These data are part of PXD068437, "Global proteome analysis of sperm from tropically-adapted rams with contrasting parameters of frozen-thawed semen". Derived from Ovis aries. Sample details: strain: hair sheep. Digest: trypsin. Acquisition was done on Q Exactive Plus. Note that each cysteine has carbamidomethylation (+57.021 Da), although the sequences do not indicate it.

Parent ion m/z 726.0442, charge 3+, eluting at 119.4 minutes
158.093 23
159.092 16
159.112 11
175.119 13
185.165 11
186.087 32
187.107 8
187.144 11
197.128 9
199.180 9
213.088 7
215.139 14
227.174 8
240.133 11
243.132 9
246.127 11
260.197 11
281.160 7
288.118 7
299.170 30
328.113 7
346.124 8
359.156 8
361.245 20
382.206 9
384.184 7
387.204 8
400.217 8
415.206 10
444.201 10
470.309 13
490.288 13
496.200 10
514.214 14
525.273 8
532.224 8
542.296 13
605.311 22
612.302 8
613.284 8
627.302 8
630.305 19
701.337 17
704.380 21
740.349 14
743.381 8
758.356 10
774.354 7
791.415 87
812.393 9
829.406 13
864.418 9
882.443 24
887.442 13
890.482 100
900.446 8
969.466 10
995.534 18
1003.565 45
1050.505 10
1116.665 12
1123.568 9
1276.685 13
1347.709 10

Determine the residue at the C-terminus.
Lysine, i.e. K.

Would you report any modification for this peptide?
Modifications to report: none.

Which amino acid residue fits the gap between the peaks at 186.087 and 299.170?
Subtraction gives 113.083, which matches the residue mass of leucine or isoleucine (L/I) (113.084).

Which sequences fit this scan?
NALTAASEAACLIVSVDETIK
Estimated confidence: 99%

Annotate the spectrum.
* 260.197 = y2
* 361.245 = y3
* 490.288 = y4
* 605.311 = y5
* 704.380 = y6
* 791.415 = y7
* 890.482 = y8
* 1003.565 = y9
* 1116.665 = y10
* 1276.685 = y11
* 1347.709 = y12
* 186.087 = b2
* 299.170 = b3
* 400.217 = b4
* 542.296 = b6
* 758.356 = b8
* 829.406 = b9
* 900.446 = b10
* 387.204 = y7-H2O²⁺
* 281.160 = b3-H2O
* 382.206 = b4-H2O
* 525.273 = b6-NH3
* 612.302 = b7-NH3
* 740.349 = b8-H2O
* 882.443 = b10-H2O
* 158.093 = a2
* 159.112 = internal-VS-CO
* 187.107 = internal-VS
* 187.144 = internal-LT-CO
* 197.128 = internal-LT-H2O
* 199.180 = internal-LI-CO
* 215.139 = internal-LT
* 227.174 = internal-LI
* 288.118 = internal-ASE
* 328.113 = internal-DET-H2O
* 346.124 = internal-DET
* 359.156 = internal-AASE

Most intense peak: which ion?
It is y8 at m/z 890.482: the last 8 residues (VSVDETIK), charge 1+.

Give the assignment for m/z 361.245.
The m/z 361.245 peak is y3, meaning the last 3 residues (TIK), charge 1+.